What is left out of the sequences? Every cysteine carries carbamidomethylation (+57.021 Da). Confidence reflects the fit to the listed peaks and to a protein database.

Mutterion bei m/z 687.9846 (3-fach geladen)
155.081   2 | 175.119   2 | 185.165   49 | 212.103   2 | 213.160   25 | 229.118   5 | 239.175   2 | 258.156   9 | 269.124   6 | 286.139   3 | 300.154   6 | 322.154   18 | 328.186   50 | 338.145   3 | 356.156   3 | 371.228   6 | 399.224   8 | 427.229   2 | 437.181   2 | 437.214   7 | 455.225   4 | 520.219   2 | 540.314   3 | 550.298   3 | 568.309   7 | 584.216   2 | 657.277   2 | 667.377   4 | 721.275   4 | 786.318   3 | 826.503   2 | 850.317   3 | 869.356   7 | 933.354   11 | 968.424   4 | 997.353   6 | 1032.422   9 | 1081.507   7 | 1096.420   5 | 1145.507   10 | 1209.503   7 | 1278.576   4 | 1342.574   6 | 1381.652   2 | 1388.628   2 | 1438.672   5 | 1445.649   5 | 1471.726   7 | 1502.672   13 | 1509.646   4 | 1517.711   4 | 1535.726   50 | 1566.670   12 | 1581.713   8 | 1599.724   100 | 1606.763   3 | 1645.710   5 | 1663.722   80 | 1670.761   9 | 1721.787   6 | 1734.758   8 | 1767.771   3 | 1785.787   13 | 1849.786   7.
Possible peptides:
1. VLDAPGGGSVLVM(+15.99)EHMDM(+31.99)R (80%)
2. VLDAPGGGSVLVM(+15.99)EHM(+31.99)DMR (10%)
Positional isomers that this scan does not fully resolve.
Organism: Homo sapiens | Observed mass: 2060.932 Da
Annotated peaks, taking the likeliest candidate:
1599.724 → y15-CH4SO
1663.722 → y15
328.186 → b3
185.165 → a2
213.160 → b2
1502.672 → y14-CH4SO
1785.787 → y17-CH4SO
1566.670 → y14
933.354 → y7-CH4SO
1145.507 → y9-CH4SO
1032.422 → y8-CH4SO
1670.761 → y16-CH4SO
1734.758 → y16
399.224 → b4
1849.786 → y17
1209.503 → y9
371.228 → a4
300.154 → int LDA
997.353 → y7
269.124 → int PGGG
1445.649 → y13-CH4SO
229.118 → int LD
1096.420 → y8
1645.710 → y15-H2O
455.225 → int PGGGSV
1509.646 → y13
721.275 → y5
356.156 → int PGGGS
338.145 → y2
850.317 → y6
175.119 → y1
155.081 → int PG
212.103 → int PGG
584.216 → y4
1388.628 → y12-CH4SO

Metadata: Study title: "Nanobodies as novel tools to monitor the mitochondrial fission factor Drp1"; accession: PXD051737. Organism: Homo sapiens. Experimental condition: strain: U2OS; material: cell lysate pull-down (bound fraction); extract: nanotrap immunoprecipitation. The proteins had been digested by trypsin. Mass spectrometer: Q Exactive HF. Where isotope peaks gave a fragment's charge, it was converted to its singly charged m/z.